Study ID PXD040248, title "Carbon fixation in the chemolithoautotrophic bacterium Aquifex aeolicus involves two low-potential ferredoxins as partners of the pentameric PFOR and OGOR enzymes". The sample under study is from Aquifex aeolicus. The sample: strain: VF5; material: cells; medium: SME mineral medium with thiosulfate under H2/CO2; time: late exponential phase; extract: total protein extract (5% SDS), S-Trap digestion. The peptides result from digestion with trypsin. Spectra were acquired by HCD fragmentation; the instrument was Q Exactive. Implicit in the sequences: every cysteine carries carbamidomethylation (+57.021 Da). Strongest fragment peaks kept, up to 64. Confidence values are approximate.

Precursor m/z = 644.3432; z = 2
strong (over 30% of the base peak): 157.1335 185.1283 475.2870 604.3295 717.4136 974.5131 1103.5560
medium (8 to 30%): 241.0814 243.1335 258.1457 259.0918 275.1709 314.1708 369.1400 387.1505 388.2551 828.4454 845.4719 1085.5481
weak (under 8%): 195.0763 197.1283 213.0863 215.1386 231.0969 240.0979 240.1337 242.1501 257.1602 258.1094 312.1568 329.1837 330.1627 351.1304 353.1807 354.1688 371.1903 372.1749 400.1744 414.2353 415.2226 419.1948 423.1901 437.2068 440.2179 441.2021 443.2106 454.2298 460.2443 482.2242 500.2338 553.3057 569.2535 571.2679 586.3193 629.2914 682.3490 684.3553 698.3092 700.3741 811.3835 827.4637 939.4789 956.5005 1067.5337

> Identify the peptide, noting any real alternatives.
  ALEEQIESLQK (99%)

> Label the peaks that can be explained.
m/z 157.1335: a2
m/z 185.1283: b2
m/z 215.1386: LE-CO internal
m/z 231.0969: EE-CO internal
m/z 240.0979: EQ-H2O internal
m/z 241.0814: EE-H2O internal
m/z 242.1501: QI internal
m/z 243.1335: LE internal
m/z 257.1602: y2-H2O
m/z 258.1094: EQ internal
m/z 258.1457: y2-NH3
m/z 259.0918: EE internal
m/z 275.1709: y2
m/z 312.1568: IES-H2O internal
m/z 314.1708: b3
m/z 329.1837: SLQ internal
m/z 330.1627: IES internal
m/z 353.1807: EQI-H2O internal
m/z 369.1400: EEQ-H2O internal
m/z 371.1903: EQI internal
m/z 372.1749: LEE internal
m/z 387.1505: EEQ internal
m/z 388.2551: y3
m/z 414.2353: y7-H2O++
m/z 443.2106: b4
m/z 475.2870: y4
m/z 500.2338: LEEQ internal
m/z 571.2679: b5
m/z 586.3193: y5-H2O
m/z 604.3295: y5
m/z 684.3553: b6
m/z 717.4136: y6
m/z 827.4637: y7-H2O
m/z 828.4454: y7-NH3
m/z 845.4719: y7
m/z 956.5005: y8-H2O
m/z 974.5131: y8
m/z 1085.5481: y9-H2O
m/z 1103.5560: y9

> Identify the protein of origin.
Uncharacterized protein aq_1259 (aq_1259, O67300), residues 27 to 37.

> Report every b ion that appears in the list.
b2, b3, b4, b5 and b6.